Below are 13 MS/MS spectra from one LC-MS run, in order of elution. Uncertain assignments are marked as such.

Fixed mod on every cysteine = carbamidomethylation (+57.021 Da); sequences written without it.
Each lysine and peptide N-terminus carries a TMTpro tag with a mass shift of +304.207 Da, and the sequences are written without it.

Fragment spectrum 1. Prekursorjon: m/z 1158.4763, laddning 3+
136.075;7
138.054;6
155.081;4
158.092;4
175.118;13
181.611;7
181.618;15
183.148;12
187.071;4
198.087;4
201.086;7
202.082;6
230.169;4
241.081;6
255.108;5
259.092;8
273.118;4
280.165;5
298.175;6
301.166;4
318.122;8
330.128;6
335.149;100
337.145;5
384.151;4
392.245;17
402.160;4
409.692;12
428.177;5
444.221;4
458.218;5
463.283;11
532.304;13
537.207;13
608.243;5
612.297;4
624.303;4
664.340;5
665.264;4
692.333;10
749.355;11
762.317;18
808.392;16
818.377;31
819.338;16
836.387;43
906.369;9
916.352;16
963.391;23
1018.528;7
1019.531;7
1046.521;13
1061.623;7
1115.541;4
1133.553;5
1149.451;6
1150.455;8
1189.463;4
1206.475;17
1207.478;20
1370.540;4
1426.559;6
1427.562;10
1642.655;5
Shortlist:
  SAS(+79.97)CGSPLSGGAEEASGGTGYGGEGSGPGASDCR	almost certain, 98%
Mods: phosphorylation on S3
Monoisotopic mass: 3472.4105 Da
Precursor error: -1.0 ppm
Source protein: Ral guanine nucleotide dissociation stimulator-like 2 (RGL2, O15211)
Residues: 617-650
Order taken from the database: S3-T19, G20-Y21, G23-E24, S31-D32
Interpreted peaks: 136.075 is immonium Y, 155.081 is int GP, 158.092 is y1-NH3, 175.118 is y1, 187.071 is int GE, 201.086 is int AE, 202.082 is int SGG, 241.081 is int EE-H2O, 259.092 is int EE, 273.118 is int SGGA, 280.165 is int SPL-H2O, 298.175 is int SPL, 318.122 is y2-NH3, 330.128 is int AEE, 335.149 is y2, 392.245 is b1, 428.177 is int PGASD, 463.283 is b2, 532.304 is b3-H3PO4, 537.207 is y4, 608.243 is y5, 665.264 is y6, 692.333 is b4-H3PO4, 749.355 is b5-H3PO4, 762.317 is y7, 819.338 is y8, 836.387 is b6-H3PO4, 906.369 is y9, 916.352 is b6-H2O, 963.391 is y10, 1046.521 is b8-H3PO4, 1133.553 is b9-H3PO4, 1149.451 is y12, 1206.475 is y13, 1207.478 is y13 M+1, 1426.559 is y15, 1427.562 is y15 M+1

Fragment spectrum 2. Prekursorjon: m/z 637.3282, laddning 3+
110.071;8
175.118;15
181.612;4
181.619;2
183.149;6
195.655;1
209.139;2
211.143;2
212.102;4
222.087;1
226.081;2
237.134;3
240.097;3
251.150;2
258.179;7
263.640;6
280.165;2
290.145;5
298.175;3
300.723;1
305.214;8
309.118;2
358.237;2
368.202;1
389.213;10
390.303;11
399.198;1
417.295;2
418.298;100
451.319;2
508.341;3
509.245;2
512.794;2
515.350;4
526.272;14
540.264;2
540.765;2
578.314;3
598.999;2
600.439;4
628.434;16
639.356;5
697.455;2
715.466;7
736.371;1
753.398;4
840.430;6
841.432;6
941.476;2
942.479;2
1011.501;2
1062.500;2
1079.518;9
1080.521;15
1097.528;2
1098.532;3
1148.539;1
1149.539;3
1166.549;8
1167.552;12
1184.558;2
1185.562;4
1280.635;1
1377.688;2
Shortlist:
  LPISSS(+79.97)TSNLHVDR	more likely than not, 65%
  LPISS(+79.97)STSNLHVDR	less likely, 30%
The fragments leave the site open.
Source protein: Tetratricopeptide repeat protein 7B (TTC7B, Q86TV6)
Residues: 155-168
Interpreted peaks, taking the likeliest candidate: 110.071 is immonium H, 175.118 is y1, 183.149 is int PI-CO, 209.139 is int HV-CO, 211.143 is int PI, 237.134 is int HV, 251.150 is int LH, 263.640 is y4(2+), 280.165 is int PIS-H2O, 290.145 is y2, 298.175 is int PIS, 305.214 is whole tag, 389.213 is y3, 390.303 is a1, 418.298 is b1, 509.245 is y4-NH3, 515.350 is b2, 526.272 is y4, 600.439 is a3, 628.434 is b3, 639.356 is y5, 697.455 is b4-H2O, 715.466 is b4, 736.371 is y6-NH3, 753.398 is y6, 840.430 is y7, 841.432 is y7 M+1, 941.476 is y8, 942.479 is y8 M+1, 1097.528 is y10-H3PO4, 1184.558 is y11-H3PO4

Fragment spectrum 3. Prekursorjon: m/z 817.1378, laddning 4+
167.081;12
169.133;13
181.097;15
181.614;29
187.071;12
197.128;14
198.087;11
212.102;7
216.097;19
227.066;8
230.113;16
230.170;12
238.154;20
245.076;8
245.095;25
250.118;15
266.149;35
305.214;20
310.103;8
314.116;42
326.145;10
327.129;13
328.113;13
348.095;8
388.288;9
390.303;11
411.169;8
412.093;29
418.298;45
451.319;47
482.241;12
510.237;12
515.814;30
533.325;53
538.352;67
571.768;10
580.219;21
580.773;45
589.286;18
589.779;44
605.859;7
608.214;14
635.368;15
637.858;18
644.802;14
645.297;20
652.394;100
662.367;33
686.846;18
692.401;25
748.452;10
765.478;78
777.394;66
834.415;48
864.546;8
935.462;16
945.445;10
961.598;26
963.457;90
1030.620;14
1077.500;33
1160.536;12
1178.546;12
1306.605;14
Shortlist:
  IDEDGENTQIEDTEPM(+15.99)S(+79.97)PVLNSK	almost certain, 99%
Mods: oxidation on M16 and phosphorylation on S17
Monoisotopic mass: 3264.5242 Da
Precursor error: -0.6 ppm
Source protein: TP53-binding protein 1 (TP53BP1, Q12888)
Residues: 536-558
Order taken from the database: I10-E14, P15-S17
Interpreted peaks: 169.133 is int PV-CO, 187.071 is int GE, 197.128 is int PV, 198.087 is int NT-H2O, 212.102 is int TQ-H2O, 216.097 is int NT, 227.066 is int DE-H2O, 230.113 is int TQ, 245.076 is int DE, 245.095 is int PM(+15.99), 305.214 is whole tag, 390.303 is a1, 412.093 is int PM(+15.99)S(+79.97), 418.298 is b1, 451.319 is y1, 515.814 is y7-H3PO4(2+), 533.325 is b2, 538.352 is y2, 608.214 is int PM(+15.99)S(+79.97)PV, 635.368 is y3-NH3, 637.858 is y9-H3PO4(2+), 652.394 is y3, 662.367 is b3, 686.846 is y9(2+), 748.452 is y4-NH3, 765.478 is y4, 777.394 is b4, 834.415 is b5, 864.546 is y5, 935.462 is a6, 945.445 is b6-H2O, 961.598 is y6, 963.457 is b6, 1030.620 is y7-H3PO4, 1077.500 is b7, 1160.536 is b8-H2O, 1178.546 is b8, 1306.605 is b9

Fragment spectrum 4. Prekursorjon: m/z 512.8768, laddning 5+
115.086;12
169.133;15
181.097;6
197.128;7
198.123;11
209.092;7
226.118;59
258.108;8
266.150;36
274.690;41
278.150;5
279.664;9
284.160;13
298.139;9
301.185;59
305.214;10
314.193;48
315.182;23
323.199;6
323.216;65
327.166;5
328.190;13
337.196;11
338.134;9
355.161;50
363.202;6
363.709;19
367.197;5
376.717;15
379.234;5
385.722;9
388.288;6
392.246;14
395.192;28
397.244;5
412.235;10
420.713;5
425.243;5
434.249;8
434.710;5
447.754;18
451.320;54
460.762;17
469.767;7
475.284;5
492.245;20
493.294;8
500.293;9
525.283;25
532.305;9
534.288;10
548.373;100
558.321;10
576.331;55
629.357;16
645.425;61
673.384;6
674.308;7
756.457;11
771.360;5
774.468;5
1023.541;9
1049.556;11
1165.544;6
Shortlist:
  STT(+79.97)PPPAEPVSLPQEPPK	highly likely, 95%
  ST(+79.97)TPPPAEPVSLPQEPPK	less likely, 5%
The fragments leave the site open.
Mods: phosphorylation on T3
Monoisotopic mass: 2559.3483 Da
Precursor error: -0.3 ppm
Source protein: Ras GTPase-activating protein-binding protein 2 (G3BP2, Q9UN86)
Residues: 225-242
Order taken from the database: P5-E8, P9-L12, P13-Q14
Interpreted peaks, taking the likeliest candidate: 266.150 is int PPA, 274.690 is y2(2+), 284.160 is int PVS, 298.139 is int PAE, 305.214 is whole tag, 323.216 is y3(2+), 355.161 is int PQE, 363.202 is int PPPA, 392.246 is b1, 395.192 is int PPAE, 397.244 is int PVSL, 451.320 is y1, 475.284 is b2-H2O, 492.245 is int PPPAE, 493.294 is b2, 500.293 is y6(2+), 548.373 is y2, 576.331 is b3-H3PO4, 645.425 is y3, 673.384 is b4-H3PO4, 674.308 is b3, 756.457 is y4-H2O, 771.360 is b4, 774.468 is y4, 1165.544 is b8

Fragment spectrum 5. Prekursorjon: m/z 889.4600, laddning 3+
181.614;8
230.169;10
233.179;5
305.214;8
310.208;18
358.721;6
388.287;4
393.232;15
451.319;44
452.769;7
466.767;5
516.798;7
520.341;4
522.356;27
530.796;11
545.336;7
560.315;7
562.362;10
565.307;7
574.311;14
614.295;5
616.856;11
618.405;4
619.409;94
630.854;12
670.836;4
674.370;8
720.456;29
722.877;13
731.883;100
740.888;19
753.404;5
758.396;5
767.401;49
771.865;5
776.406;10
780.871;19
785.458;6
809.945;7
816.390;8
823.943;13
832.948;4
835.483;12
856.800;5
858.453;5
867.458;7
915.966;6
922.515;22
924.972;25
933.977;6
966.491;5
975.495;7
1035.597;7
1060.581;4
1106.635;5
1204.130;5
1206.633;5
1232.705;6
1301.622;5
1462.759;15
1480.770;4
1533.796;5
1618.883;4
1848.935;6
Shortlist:
  TRPGS(+79.97)FQSLSDALSDTPAK	almost certain, 99%
Mods: phosphorylation on S5
Monoisotopic mass: 2665.3610 Da
Precursor error: -1.0 ppm
Source protein: Spermatogenesis-defective protein 39 homolog (VIPAS39, Q9H9C1)
Residues: 117-135
Order taken from the database: T1-R2, P3-G4, S5-D11
Interpreted peaks: 305.214 is whole tag, 310.208 is y3(2+), 358.721 is b4(2+), 393.232 is b5-H3PO4(2+), 451.319 is y1, 466.767 is b6-H3PO4(2+), 522.356 is y2, 530.796 is b7-H3PO4(2+), 545.336 is b2-NH3, 562.362 is b2, 574.311 is b8-H3PO4(2+), 614.295 is b8-H2O(2+), 619.409 is y3, 630.854 is b9-H3PO4(2+), 670.836 is b9-H2O(2+), 674.370 is b10-H3PO4(2+), 720.456 is y4, 731.883 is b11-H3PO4(2+), 767.401 is b12-H3PO4(2+), 771.865 is b11-H2O(2+), 780.871 is b11(2+), 785.458 is b5-H3PO4, 816.390 is b12(2+), 823.943 is b13-H3PO4(2+), 835.483 is y5, 856.800 is parent-H3PO4(3+), 867.458 is b14-H3PO4(2+), 922.515 is y6, 924.972 is b15-H3PO4(2+), 975.495 is b16-H3PO4(2+), 1035.597 is y7, 1060.581 is b7-H3PO4, 1106.635 is y8, 1462.759 is b11-H3PO4, 1533.796 is b12-H3PO4, 1848.935 is b15-H3PO4

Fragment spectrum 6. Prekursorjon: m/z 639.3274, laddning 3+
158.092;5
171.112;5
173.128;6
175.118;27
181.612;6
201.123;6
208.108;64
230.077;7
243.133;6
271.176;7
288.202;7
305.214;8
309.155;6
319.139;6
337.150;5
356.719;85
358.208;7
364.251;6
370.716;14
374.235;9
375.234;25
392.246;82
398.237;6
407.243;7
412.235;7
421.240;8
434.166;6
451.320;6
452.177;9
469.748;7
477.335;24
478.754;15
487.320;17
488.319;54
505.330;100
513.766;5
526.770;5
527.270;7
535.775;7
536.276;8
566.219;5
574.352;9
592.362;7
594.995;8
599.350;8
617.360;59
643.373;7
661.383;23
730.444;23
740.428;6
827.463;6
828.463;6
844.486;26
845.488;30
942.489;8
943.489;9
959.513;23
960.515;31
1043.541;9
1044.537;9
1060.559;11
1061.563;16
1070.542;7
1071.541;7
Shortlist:
  SLSS(+79.97)PTDNLELSLR	highly likely, 95%
Mods: phosphorylation on S4
Monoisotopic mass: 1914.9624 Da
Precursor error: -1.1 ppm
Source protein: ARF GTPase-activating protein GIT1 (GIT1, Q9Y2X7)
Residues: 359-372
Order taken from the database: S4-P5
Interpreted peaks: 158.092 is y1-NH3, 173.128 is int LS-CO, 175.118 is y1, 201.123 is int LS, 230.077 is int DN, 243.133 is int LE, 271.176 is y2-NH3, 288.202 is y2, 305.214 is whole tag, 356.719 is y6-H2O(2+), 358.208 is y3-NH3, 364.251 is a1, 375.234 is y3, 392.246 is b1, 477.335 is a2, 487.320 is b2-H2O, 488.319 is y4, 505.330 is b2, 574.352 is b3-H2O, 592.362 is b3, 599.350 is y5-H2O, 617.360 is y5, 661.383 is b4-H3PO4, 730.444 is y6, 827.463 is y7-NH3, 828.463 is y7-NH3 M+1, 844.486 is y7, 942.489 is y8-NH3, 943.489 is y8-NH3 M+1, 959.513 is y8, 1043.541 is y9-NH3, 1044.537 is y9-NH3 M+1, 1060.559 is y9

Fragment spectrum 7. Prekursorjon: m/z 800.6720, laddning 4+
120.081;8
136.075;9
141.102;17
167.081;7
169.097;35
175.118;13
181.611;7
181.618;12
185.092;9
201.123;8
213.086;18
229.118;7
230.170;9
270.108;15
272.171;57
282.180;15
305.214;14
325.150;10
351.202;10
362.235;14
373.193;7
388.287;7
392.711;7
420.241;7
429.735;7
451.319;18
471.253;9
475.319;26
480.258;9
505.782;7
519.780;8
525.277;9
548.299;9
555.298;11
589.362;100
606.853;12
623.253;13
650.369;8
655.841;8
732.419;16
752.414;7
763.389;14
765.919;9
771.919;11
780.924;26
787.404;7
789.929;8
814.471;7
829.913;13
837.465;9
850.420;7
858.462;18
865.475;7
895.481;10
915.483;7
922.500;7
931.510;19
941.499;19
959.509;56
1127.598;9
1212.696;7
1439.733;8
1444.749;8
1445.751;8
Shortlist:
  GLNPDGTPALSTLGGFSPASKPSS(+79.97)PR	highly likely, 90%
  GLNPDGTPALSTLGGFSPASKPS(+79.97)SPR	less likely, 10%
The fragments leave the site open.
Mods: phosphorylation on S24
Monoisotopic mass: 3198.6571 Da
Precursor error: +0.5 ppm
Source protein: Cyclin-L1 (CCNL1, Q9UK58)
Residues: 319-344
Order taken from the database: P4-G6, P8-A9, L10-L13, G14-S17, P18-K21, P22-S24
Interpreted peaks, taking the likeliest candidate: 120.081 is immonium F, 141.102 is int PA-CO, 167.081 is int SP-H2O, 169.097 is int PA, 175.118 is y1, 185.092 is int SP, 201.123 is int LS, 213.086 is int PD, 270.108 is int PDG, 272.171 is y2, 282.180 is int PAL, 305.214 is whole tag, 362.235 is b1, 475.319 is b2, 525.277 is y5-H3PO4, 589.362 is b3, 606.853 is y9-H3PO4(2+), 623.253 is y5, 650.369 is y10-H3PO4(2+), 655.841 is y9(2+), 752.414 is y12-H3PO4(2+), 780.924 is y13-H3PO4(2+), 829.913 is y13(2+), 837.465 is y14-H3PO4(2+), 858.462 is b6, 931.510 is y16-H3PO4(2+), 941.499 is b7-H2O, 959.509 is b7, 1127.598 is b9, 1212.696 is y9-H3PO4

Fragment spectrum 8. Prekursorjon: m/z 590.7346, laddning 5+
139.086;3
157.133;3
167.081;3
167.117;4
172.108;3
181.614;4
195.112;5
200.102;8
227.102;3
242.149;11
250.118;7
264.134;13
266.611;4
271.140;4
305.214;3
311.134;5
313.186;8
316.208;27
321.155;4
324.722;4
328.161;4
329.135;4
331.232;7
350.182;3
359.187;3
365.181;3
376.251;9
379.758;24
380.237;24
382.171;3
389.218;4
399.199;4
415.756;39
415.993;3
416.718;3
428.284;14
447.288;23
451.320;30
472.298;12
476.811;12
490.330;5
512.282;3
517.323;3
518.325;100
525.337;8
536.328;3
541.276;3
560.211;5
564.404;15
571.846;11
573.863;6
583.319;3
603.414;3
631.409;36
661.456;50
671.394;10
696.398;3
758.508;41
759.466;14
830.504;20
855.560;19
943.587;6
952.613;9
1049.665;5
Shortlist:
  AAALQALQAQAPTS(+79.97)PPPPPPPLK	highly likely, 85%
  AAALQALQAQAPT(+79.97)SPPPPPPPLK	less likely, 10%
The fragments leave the site open.
Mods: phosphorylation on S14
Monoisotopic mass: 2948.6386 Da
Precursor error: -0.7 ppm
Source protein: Zinc finger protein 579 (ZNF579, Q8NAF0)
Residues: 470-492
Order taken from the database: Q8-P15
Interpreted peaks, taking the likeliest candidate: 167.117 is int PP-CO, 172.108 is int QA-CO, 195.112 is int PP, 200.102 is int QA, 242.149 is int LQ, 271.140 is int AQA, 305.214 is whole tag, 313.186 is int ALQ, 328.161 is int QAQ, 331.232 is y3(2+), 376.251 is b1, 379.758 is y4(2+), 389.218 is int PPPP, 399.199 is int QAQA, 428.284 is y5(2+), 447.288 is b2, 451.320 is y1, 476.811 is y6(2+), 490.330 is a3, 518.325 is b3, 525.337 is y7(2+), 560.211 is int PTS(+79.97)PP, 564.404 is y2, 573.863 is y8(2+), 583.319 is int PPPPPP, 603.414 is a4, 631.409 is b4, 661.456 is y3, 758.508 is y4, 759.466 is b5, 830.504 is b6, 855.560 is y5, 943.587 is b7, 952.613 is y6, 1049.665 is y7

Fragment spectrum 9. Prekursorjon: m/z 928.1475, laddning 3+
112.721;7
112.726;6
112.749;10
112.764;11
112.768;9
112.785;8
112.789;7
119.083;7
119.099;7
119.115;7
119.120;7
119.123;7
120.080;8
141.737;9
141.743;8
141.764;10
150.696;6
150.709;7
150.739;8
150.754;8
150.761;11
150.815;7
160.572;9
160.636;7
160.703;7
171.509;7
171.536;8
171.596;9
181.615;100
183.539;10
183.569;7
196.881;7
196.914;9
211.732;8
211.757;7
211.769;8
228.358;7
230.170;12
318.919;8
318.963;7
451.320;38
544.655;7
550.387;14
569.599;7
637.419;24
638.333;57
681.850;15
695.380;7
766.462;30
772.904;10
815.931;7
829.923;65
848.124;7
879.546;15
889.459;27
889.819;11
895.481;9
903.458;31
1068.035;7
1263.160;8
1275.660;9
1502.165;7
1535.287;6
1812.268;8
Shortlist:
  GRPGSGTSGVDSLS(+79.97)NFIESVK	highly likely, 90%
Mods: phosphorylation on S14
Monoisotopic mass: 2781.4195 Da
Precursor error: +0.4 ppm
Source protein: RNA-binding protein 12B (RBM12B, Q8IXT5)
Residues: 94-114
Order taken from the database: G1-D11, L13-F16
Interpreted peaks: 120.080 is immonium F, 451.320 is y1, 550.387 is y2, 637.419 is y3, 638.333 is b11(2+), 681.850 is b12(2+), 766.462 is y4, 772.904 is b14-H3PO4(2+), 829.923 is b15-H3PO4(2+), 879.546 is y5, 895.481 is parent-H3PO4(3+), 903.458 is b16-H3PO4(2+), 1068.035 is b19-H3PO4(2+), 1275.660 is b11

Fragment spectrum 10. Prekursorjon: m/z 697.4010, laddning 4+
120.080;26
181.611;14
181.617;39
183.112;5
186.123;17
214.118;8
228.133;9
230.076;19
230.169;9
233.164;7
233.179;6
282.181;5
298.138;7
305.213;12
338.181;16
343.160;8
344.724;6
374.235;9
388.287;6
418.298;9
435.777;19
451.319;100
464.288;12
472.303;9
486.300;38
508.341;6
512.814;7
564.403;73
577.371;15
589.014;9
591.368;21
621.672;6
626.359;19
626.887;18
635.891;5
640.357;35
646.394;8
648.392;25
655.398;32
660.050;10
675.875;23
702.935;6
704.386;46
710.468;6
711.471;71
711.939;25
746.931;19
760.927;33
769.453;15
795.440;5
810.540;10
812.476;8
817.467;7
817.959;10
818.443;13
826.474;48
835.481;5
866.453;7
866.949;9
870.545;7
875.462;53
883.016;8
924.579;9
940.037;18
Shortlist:
  INRLS(+79.97)TPIAGLDNINVFLK	highly likely, 85%
  INRLST(+79.97)PIAGLDNINVFLK	less likely, 15%
The fragments leave the site open.
Mods: phosphorylation on S5
Monoisotopic mass: 2785.5752 Da
Precursor error: -0.1 ppm
Source protein: LIM domain only protein 7 (LMO7, Q8WWI1)
Residues: 112-130
Order taken from the database: N2-R3, L4-I8
Interpreted peaks, taking the likeliest candidate: 120.080 is immonium F, 186.123 is int NV-CO, 214.118 is int NV, 228.133 is int NI, 230.076 is int DN, 282.181 is int PIA, 305.213 is whole tag, 343.160 is int LDN, 344.724 is b3(2+), 418.298 is b1, 435.777 is b5-H3PO4(2+), 451.319 is y1, 486.300 is b6-H3PO4(2+), 564.403 is y2, 591.368 is b8-H3PO4(2+), 626.887 is b9-H3PO4(2+), 640.357 is b8(2+), 655.398 is b10-H3PO4(2+), 675.875 is b9(2+), 704.386 is b10(2+), 711.471 is y3, 711.939 is b11-H3PO4(2+), 760.927 is b11(2+), 769.453 is b12-H3PO4(2+), 810.540 is y4, 818.443 is b12(2+), 826.474 is b13-H3PO4(2+), 866.453 is b13-H2O(2+), 866.949 is b13-NH3(2+), 870.545 is b5-H3PO4, 875.462 is b13(2+), 883.016 is b14-H3PO4(2+), 924.579 is y5, 940.037 is b15-H3PO4(2+)

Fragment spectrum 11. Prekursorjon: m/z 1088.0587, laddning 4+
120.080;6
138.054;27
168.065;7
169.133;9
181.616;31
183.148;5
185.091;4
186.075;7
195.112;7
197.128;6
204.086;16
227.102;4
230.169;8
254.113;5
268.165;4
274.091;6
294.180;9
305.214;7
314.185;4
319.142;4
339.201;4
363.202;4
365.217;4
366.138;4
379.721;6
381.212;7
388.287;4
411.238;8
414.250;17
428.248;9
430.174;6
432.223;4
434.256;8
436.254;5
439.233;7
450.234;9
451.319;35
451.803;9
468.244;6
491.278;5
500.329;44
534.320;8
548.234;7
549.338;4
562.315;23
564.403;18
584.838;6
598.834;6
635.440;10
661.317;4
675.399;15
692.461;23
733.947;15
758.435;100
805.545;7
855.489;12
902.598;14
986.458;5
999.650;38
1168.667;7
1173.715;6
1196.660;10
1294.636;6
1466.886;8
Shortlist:
  EGALT(+79.97)PPPFPSSFELAQENGPGM(+15.99)QPPVSSPPLGALK	highly likely, 90%
Mods: phosphorylation on T5 and oxidation on M23
Monoisotopic mass: 4348.1988 Da
Precursor error: +1.6 ppm
Source protein: Zinc finger protein 687 (ZNF687, Q8N1G0)
Residues: 187-222
Order taken from the database: T5-F9, P10-Q24, P25-V27
Interpreted peaks: 120.080 is immonium F, 169.133 is int PV-CO, 185.091 is int PS, 195.112 is int PP, 197.128 is int PV, 268.165 is int PLG, 294.180 is int PPV, 305.214 is whole tag, 339.201 is int PLGA, 365.217 is int PPLG, 381.212 is int PPVS, 430.174 is int PGM(+15.99)Q, 434.256 is b1, 436.254 is int PPLGA, 439.233 is int PPPF, 451.319 is y1, 451.803 is y6(2+), 468.244 is int PPVSS, 491.278 is b2, 500.329 is y7(2+), 534.320 is a3, 548.234 is int PSSFE, 549.338 is int PPLGAL, 562.315 is b3, 564.403 is y2, 635.440 is y3, 661.317 is int PSSFEL, 675.399 is b4, 692.461 is y4, 733.947 is y12(2+), 758.435 is b5-H3PO4, 805.545 is y5, 855.489 is b6-H3PO4, 902.598 is y6, 999.650 is y7, 1173.715 is y9, 1196.660 is b9-H3PO4, 1294.636 is b9, 1466.886 is y12

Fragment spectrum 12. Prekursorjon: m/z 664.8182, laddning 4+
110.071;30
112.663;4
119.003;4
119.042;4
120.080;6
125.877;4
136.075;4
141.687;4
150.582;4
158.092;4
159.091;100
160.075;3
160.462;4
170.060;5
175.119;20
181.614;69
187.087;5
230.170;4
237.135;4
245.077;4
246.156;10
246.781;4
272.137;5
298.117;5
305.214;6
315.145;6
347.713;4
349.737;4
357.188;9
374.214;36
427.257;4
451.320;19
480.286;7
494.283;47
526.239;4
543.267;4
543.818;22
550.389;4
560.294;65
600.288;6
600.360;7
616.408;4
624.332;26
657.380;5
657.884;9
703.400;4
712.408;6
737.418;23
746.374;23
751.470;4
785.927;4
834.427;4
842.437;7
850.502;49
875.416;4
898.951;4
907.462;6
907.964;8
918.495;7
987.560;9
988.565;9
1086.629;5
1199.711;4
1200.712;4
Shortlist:
  FGDILHVINAS(+79.97)DDEWWQAR	almost certain, 99%
Mods: phosphorylation on S11
Monoisotopic mass: 2655.2444 Da
Precursor error: -0.2 ppm
Source protein: Disks large homolog 1 (DLG1, Q12959)
Residues: 609-627
Order taken from the database: F1-D3, A10-D13
Interpreted peaks: 110.071 is immonium H, 120.080 is immonium F, 158.092 is y1-NH3, 159.091 is immonium W, 175.119 is y1, 237.135 is int HV, 245.077 is int DE, 246.156 is y2, 272.137 is y4-NH3(2+), 305.214 is whole tag, 315.145 is int WQ, 357.188 is y3-NH3, 374.214 is y3, 494.283 is b6(2+), 543.267 is y4-NH3, 543.818 is b7(2+), 560.294 is y4, 600.360 is b8(2+), 624.332 is b3, 657.380 is b9(2+), 737.418 is b4, 746.374 is y5, 842.437 is b13-H3PO4(2+), 850.502 is b5, 875.416 is y6, 987.560 is b6, 988.565 is b6 M+1, 1086.629 is b7, 1199.711 is b8, 1200.712 is b8 M+1

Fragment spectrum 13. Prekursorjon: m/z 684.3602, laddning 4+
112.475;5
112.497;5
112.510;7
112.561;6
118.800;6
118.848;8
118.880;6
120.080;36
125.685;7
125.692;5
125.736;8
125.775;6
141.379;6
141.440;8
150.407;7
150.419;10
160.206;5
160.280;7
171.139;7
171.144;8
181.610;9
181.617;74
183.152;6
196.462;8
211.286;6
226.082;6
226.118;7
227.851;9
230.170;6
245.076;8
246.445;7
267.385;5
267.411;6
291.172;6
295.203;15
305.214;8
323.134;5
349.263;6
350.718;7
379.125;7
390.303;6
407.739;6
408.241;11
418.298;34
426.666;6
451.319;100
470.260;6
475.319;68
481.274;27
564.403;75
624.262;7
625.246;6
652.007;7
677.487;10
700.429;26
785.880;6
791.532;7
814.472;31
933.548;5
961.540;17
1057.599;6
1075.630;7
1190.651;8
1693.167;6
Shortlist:
  LGPQNFIDETS(+79.97)DIENLLK	about even, 60%
  LGPQNFIDET(+79.97)SDIENLLK	about even, 40%
The fragments leave the site open.
Source protein: Ribosome biogenesis protein BMS1 homolog (BMS1, Q14692)
Residues: 629-646
Interpreted peaks, taking the likeliest candidate: 120.080 is immonium F, 226.118 is int PQ, 245.076 is int DE, 305.214 is whole tag, 390.303 is a1, 418.298 is b1, 451.319 is y1, 470.260 is int IENL, 475.319 is b2, 564.403 is y2, 677.487 is y3, 700.429 is b4, 791.532 is y4, 814.472 is b5, 933.548 is a6, 961.540 is b6, 1057.599 is b7-NH3

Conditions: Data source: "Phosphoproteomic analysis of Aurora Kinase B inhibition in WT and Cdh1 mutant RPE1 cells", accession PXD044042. Material from Homo sapiens was analysed. Proteolysis was carried out with trypsin. Acquisition: HCD on Orbitrap Eclipse.